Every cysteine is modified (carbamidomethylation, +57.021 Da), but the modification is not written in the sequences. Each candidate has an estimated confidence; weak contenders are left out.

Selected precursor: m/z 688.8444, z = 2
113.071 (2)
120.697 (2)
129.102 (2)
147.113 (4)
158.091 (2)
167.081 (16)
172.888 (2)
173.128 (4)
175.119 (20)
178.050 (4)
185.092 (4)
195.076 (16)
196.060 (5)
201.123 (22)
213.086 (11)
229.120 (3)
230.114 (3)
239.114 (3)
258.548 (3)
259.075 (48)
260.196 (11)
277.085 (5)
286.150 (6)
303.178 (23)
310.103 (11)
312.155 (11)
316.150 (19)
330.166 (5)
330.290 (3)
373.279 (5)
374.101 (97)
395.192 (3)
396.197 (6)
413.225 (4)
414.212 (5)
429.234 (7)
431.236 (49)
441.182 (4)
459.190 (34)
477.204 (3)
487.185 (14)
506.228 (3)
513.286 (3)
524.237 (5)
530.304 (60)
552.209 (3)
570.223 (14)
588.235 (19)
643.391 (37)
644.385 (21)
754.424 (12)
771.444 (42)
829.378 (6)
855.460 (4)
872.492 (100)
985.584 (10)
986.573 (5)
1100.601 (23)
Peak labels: 175.119 is y1 +R | 303.178 is y2 +Q | 431.236 is y3 +Q | 530.304 is y4 +V | 643.391 is y5 +L | 771.444 is y6 +Q | 872.492 is y7 +T | 985.584 is y8 +I | 1100.601 is y9 +D | 277.085 is b2 +EM(ox) | 158.091 is y1-NH3 | 286.150 is y2-NH3 | 413.225 is y3-H2O | 414.212 is y3-NH3 | 513.286 is y4-NH3 | 754.424 is y6-NH3 | 855.460 is y7-NH3 | 213.086 is b2-CH4SO | 259.075 is b2-H2O | 374.101 is b3-H2O | 487.185 is b4-H2O | 588.235 is b5-H2O | 829.378 is b7-H2O | 201.123 is int DI-CO | 229.120 is int DI | 230.114 is int TQ | 312.155 is int DIT-H2O | 330.166 is int DIT | 477.204 is int M(ox)DIT
Proposed peptides:
#1 EM(ox)DITQLVQQR [99%]
Modified residues: oxidation on M2; Monoisotopic mass: 1375.6766 Da; Backbone bonds with an ion: 9 of 10; Protein's organism: Homo sapiens; Neutral mass: 1375.674 Da; Order taken from the database: E1-M2

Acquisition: The biological material was derived from Homo sapiens. Proteolysis: trypsin. Fragmentation | HCD.